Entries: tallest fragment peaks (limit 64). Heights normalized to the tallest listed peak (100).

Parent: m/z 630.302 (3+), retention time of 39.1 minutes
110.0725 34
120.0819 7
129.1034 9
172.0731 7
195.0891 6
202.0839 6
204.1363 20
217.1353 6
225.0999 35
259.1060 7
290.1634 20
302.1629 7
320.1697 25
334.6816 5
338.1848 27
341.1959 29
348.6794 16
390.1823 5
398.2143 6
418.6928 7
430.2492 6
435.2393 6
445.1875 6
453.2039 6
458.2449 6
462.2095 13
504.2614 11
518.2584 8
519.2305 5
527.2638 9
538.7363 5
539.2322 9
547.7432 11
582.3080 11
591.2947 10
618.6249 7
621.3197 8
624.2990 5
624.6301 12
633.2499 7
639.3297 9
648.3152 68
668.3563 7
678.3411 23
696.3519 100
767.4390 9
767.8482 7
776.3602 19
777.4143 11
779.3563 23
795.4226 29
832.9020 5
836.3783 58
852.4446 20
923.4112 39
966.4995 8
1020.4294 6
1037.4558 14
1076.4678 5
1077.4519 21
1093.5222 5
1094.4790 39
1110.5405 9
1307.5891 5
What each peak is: [(204.14, "y2 +GK"), (341.20, "y3 +H"), (504.26, "y4 +Y"), (591.29, "y5 +S"), (648.32, "y6 +G"), (779.36, "y7 +M"), (390.18, "y7^2"), (836.38, "y8 +G"), (418.69, "y8^2"), (923.41, "y9 +S"), (462.21, "y9^2"), (1037.46, "y10 +N"), (519.23, "y10^2"), (1094.48, "y11 +G"), (547.74, "y11^2"), (1307.59, "y14 +GGV"), (776.36, "y16^2 +PF"), (832.90, "y17^2 +L"), (225.10, "b2 +HS"), (338.18, "b3 +L"), (435.24, "b4 +P"), (582.31, "b5 +F"), (639.33, "b6 +G"), (320.17, "b6^2"), (696.35, "b7 +G"), (348.68, "b7^2"), (795.42, "b8 +V"), (398.21, "b8^2"), (852.44, "b9 +G"), (527.26, "b11^2 +NS"), (1110.54, "b12 +G"), (129.10, "y1-H2O"), (453.20, "y9-H2O^2"), (1020.43, "y10-NH3"), (1076.47, "y11-H2O"), (1077.45, "y11-NH3"), (538.74, "y11-H2O^2"), (539.23, "y11-NH3^2"), (767.85, "y16-NH3^2"), (621.32, "b6-H2O"), (678.34, "b7-H2O"), (777.41, "b8-H2O"), (518.26, "b11-H2O^2"), (1093.52, "b12-NH3"), (668.36, "a7"), (624.30, "prec-H2O^3"), (624.63, "prec-NH3^3"), (172.07, "internal GN"), (195.09, "internal HG"), (202.08, "internal NS"), (259.11, "internal GNS"), (445.19, "internal GSYH"), (458.24, "internal PFGGV"), (110.07, "immonium H"), (120.08, "immonium F")]
Plausible peptides: {"HSLPFGGVGNSGMGSYHGK": "firm, 99%"}
Modifications: none; Formula: C82H121N25O25S; Monoisotopic mass: 1887.8686 Da; Matched intensity: 92%; Protein match: Aldehyde dehydrogenase, dimeric NADP-preferring (ALDH3A1, P30838); Species: Homo sapiens; Order not shown by the fragments: H1-S2, G18-K19

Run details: The sample comes from Homo sapiens. Frag. method: HCD.